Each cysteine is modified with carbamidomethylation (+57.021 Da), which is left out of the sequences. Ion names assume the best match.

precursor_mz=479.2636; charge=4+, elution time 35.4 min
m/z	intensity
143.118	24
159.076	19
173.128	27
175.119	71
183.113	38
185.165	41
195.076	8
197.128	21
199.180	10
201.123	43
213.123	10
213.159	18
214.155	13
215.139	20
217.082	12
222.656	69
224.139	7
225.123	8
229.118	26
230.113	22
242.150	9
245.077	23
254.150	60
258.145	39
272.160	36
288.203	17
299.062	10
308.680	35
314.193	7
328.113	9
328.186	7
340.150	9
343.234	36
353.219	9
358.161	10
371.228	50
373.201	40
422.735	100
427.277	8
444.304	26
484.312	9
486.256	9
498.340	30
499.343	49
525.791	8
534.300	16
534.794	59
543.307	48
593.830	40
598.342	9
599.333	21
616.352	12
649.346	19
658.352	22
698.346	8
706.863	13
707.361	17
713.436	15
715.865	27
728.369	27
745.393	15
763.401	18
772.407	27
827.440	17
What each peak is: y1 +R = 175.119; y3 +LR = 444.304; y3++ = 222.656; y5 +GD = 616.352; y5++ = 308.680; y6 +E = 745.393; y6++ = 373.201; y7++ +V = 422.735; y9++ +QL = 543.307; y10++ +T = 593.830; y11++ +E = 658.352; y12++ +D = 715.865; y13++ +I = 772.407; b2 +IS = 201.123; b3 +A = 272.160; b4 +V = 371.228; b5 +I = 484.312; y2-NH3 = 314.193; y3-NH3 = 427.277; y5-H2O = 598.342; y7-NH3 = 827.440; y9-H2O++ = 534.300; y9-NH3++ = 534.794; y11-H2O++ = 649.346; y12-H2O++ = 706.863; y13-H2O++ = 763.401; b2-H2O = 183.113; b3-H2O = 254.150; b4-H2O = 353.219; a2 = 173.128; a4 = 343.234; internal SA = 159.076; internal VI-CO = 185.165; internal VI = 213.159; internal QL-CO = 214.155; internal DE-CO = 217.082; internal ID = 229.118; internal TQ = 230.113; internal QL = 242.150; internal DE = 245.077; internal SAV = 258.145; internal VID = 328.186; internal IDE-H2O = 340.150; internal IDE = 358.161; y12-H2O++ 13C = 707.361
Assignment: ISAVIDETQLVEGDLRR, 99%
Chemical formula: C81H140N24O29
From protein: Small ribosomal subunit protein uS13 (rpsM, C7GCX8)
Neutral mass: 1913.025 Da
Residues the ladder does not order: I1-S2, Q9-L10, G13-D14, L15-R16

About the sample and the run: The origin of the sample is Roseburia intestinalis L1-82. Recorded for this sample: strain: L1-82; genome: PRJNA30005; medium: YCFA with 0.5% acetylated galactoglucomannan; time: mid-exponential phase. Digestion enzyme: trypsin. Acquired on Q Exactive with HCD.